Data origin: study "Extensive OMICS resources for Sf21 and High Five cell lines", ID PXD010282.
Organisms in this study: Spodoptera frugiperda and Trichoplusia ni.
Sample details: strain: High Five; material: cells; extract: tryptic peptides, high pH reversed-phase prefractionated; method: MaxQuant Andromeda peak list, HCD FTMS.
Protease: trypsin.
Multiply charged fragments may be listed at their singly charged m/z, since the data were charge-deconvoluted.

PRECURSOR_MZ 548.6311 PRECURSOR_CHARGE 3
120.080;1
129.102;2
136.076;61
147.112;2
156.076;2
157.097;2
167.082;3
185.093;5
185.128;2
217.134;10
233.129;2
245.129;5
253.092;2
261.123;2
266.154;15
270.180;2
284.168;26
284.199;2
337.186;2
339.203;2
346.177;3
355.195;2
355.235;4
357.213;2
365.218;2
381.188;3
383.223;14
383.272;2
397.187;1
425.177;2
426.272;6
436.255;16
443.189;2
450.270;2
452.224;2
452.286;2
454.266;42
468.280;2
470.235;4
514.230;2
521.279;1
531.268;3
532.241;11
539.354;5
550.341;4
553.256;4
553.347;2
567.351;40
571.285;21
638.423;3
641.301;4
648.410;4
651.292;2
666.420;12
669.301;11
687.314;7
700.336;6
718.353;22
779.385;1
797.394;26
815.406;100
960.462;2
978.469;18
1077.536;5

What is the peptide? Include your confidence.
PSVVAIVYPFTADHK (very strong)

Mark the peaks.
y1 at 147.112, y4 at 470.235, y5 at 571.285, y6 at 718.353, y7 at 815.406, y8 at 978.469, y9 at 1077.536, b2 at 185.093, b5 at 454.266, b6 at 567.351, b7 at 666.420, y1-18 at 129.102, y3-18 at 381.188, y4-18 at 452.224, y6-18 at 700.336, y7-18 at 797.394, y8-18 at 960.462, b2-18 at 167.082, b3-18 at 266.154, b4-18 at 365.218, b5-18 at 436.255, b7-18 at 648.410, a2 at 157.097, a5 at 426.272, a6 at 539.354, a7 at 638.423, int. AI at 185.128, int. PF-28 at 217.134, int. YP-28 at 233.129, int. PF at 245.129, int. DH at 253.092, int. YP at 261.123, int. VVA at 270.180, int. VAI at 284.199, int. PFT at 346.177, int. SVVA at 357.213, int. TADH at 425.177, int. PFTAD at 532.241, int. PFTADH at 669.301, imm. F at 120.080, imm. Y at 136.076

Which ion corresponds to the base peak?
m/z 815.406 is due to y7, that is, the last 7 residues (PFTADHK), charge 1+.

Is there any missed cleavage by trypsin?
None were missed.